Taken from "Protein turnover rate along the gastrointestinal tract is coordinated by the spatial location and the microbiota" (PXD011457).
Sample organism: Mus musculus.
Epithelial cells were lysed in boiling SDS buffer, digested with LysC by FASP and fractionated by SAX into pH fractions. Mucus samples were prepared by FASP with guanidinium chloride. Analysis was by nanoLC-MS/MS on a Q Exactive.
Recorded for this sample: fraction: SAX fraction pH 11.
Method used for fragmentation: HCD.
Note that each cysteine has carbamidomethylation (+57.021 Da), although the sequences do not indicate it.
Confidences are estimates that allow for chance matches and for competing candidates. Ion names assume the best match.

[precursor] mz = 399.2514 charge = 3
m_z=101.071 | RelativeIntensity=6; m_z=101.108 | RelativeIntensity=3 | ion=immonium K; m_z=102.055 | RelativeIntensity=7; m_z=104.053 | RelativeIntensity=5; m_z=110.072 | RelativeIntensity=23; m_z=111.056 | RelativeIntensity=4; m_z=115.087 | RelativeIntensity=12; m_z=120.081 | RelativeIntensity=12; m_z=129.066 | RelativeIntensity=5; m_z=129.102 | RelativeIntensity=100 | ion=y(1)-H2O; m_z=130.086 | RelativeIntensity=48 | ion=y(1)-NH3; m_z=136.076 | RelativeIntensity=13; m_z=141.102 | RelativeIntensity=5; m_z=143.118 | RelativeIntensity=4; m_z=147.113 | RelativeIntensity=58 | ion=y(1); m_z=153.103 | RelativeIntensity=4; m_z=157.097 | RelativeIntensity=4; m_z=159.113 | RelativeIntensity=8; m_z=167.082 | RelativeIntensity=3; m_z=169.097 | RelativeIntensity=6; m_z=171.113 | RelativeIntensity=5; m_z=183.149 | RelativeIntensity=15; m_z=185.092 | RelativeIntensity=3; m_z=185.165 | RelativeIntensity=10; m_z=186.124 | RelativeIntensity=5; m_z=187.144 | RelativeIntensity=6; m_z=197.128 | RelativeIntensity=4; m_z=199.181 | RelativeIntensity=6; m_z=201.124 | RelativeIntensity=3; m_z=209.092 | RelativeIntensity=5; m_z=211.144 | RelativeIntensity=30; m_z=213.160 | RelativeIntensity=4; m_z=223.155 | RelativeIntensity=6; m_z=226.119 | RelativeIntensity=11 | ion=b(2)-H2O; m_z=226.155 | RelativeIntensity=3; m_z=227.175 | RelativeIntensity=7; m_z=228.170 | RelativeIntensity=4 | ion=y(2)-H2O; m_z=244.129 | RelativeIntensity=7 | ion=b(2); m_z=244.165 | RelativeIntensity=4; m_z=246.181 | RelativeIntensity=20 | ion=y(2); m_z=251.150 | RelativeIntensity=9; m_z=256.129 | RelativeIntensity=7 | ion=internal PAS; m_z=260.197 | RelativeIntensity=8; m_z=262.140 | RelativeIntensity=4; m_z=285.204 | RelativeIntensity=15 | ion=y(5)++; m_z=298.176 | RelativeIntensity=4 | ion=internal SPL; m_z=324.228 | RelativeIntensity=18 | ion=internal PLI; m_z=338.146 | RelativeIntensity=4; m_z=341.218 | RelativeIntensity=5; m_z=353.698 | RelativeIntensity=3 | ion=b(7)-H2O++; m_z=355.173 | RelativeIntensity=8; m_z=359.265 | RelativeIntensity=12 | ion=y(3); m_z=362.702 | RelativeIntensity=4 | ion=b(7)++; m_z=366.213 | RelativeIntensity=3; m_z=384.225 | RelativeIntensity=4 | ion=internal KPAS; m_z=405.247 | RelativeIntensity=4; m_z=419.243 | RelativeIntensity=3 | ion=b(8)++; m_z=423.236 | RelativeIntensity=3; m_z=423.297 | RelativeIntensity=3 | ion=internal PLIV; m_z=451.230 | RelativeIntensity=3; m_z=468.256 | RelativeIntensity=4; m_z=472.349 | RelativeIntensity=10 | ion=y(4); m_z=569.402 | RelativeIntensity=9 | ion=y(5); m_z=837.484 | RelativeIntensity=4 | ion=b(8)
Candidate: DKKPASPLIVK (99%)
Modifications: none | Elemental formula: C55H98N14O15 | Mass error: -1.0 ppm | Explained intensity: 54% | Bond coverage: 6 of 10 | Protein: G protein-regulated inducer of neurite outgrowth 3 (Gprin3, Q8BWS5) | Protein positions: 526-536 | Protein's organism: Mus musculus | Precursor neutral mass: 1194.732 Da | Order not fixed by the main ion series: D1-K2, K3-S6